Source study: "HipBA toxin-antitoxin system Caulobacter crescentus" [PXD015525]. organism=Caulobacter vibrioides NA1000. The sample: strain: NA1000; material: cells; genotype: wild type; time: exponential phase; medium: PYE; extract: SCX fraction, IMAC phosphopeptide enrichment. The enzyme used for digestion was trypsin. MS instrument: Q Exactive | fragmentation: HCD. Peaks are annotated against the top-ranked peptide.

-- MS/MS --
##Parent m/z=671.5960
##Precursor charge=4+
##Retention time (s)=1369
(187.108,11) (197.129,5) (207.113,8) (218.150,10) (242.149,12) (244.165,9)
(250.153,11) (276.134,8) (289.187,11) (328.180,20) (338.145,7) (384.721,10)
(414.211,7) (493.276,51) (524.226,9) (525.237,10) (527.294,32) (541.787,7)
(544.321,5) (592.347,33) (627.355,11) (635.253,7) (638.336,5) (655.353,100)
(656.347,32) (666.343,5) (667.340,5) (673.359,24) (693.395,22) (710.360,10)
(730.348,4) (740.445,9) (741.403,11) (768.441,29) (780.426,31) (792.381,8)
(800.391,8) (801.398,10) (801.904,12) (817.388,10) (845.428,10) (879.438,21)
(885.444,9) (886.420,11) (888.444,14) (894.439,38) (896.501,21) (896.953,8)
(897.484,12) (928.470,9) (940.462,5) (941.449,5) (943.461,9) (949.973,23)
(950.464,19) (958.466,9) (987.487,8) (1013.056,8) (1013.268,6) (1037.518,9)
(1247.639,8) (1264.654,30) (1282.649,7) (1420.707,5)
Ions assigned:
218.150,y2
289.187,y3
493.276,y5
592.347,y6
693.395,y7
780.426,y8
1264.654,y13
801.398,y16^2
894.439,y17^2
958.466,y18^2
414.211,b4
527.294,b5
655.353,b6
328.180,b6^2
768.441,b7
384.721,b7^2
896.501,b8
541.787,b9^2
1282.649,b11
710.360,b12^2
888.444,b16^2
1247.639,y13-NH3
885.444,y17-H2O^2
879.438,b16-H2O^2
943.461,b17-H2O^2
987.487,b18-NH3^2
1037.518,b19-H2O^2
627.355,a6
740.445,a7
667.340,prec-NH3^4
242.149,LQ internal
276.134,GFA internal
338.145,AEH internal
524.226,WAEH internal
801.904,y16^2 M+1
Best candidate: GREALQIQWAEHPTASQSTVGFAAK (very high, 99%)
PTMs: none
Precursor error: +1.3 ppm
Bond coverage: 15 of 24
From protein: Membrane-bound aldehyde dehydrogenase, large subunit (CCNA_02352, A0A0H3CA84)
Position in protein: 279-303
Measured neutral mass: 2682.355 Da
Order not fixed by the main ion series: G1-A4, A10-E11, P13-S16, G21-F22, A24-K25